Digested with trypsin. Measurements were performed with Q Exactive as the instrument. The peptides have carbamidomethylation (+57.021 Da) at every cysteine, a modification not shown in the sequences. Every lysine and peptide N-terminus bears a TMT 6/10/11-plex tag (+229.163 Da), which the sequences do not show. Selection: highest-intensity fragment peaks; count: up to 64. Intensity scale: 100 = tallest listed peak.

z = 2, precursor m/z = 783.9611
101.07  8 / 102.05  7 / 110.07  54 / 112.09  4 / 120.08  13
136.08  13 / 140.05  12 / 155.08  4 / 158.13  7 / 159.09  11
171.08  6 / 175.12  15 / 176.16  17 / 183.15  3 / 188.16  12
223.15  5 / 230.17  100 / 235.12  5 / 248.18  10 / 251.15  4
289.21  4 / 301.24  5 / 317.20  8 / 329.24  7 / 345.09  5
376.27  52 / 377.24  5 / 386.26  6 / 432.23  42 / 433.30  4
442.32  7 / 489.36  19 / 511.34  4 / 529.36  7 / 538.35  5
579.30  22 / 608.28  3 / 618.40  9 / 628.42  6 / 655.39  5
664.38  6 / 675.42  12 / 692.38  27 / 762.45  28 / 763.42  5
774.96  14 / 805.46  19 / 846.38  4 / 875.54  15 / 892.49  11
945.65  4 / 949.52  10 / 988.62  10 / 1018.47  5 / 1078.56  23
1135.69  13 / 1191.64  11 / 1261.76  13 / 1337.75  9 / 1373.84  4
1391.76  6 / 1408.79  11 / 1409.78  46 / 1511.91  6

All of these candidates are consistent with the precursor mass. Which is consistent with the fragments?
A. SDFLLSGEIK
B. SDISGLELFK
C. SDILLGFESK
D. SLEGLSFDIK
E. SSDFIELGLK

Answer: A

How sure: 99%
Peaks accounted for:
whole tag	230.17
y1	376.27
b2	432.23
y5	762.45
b4	692.38
b8	1078.56
b3	579.30
y2	489.36
b5	805.46
y6	875.54
p-H2O^2	774.96
y8	1135.69
imm F	120.08
y4	675.42
b6	892.49
b9	1191.64
b7	949.52
y7	988.62
y3	618.40
b1	317.20
imm E	102.05
a4	664.38
a1	289.21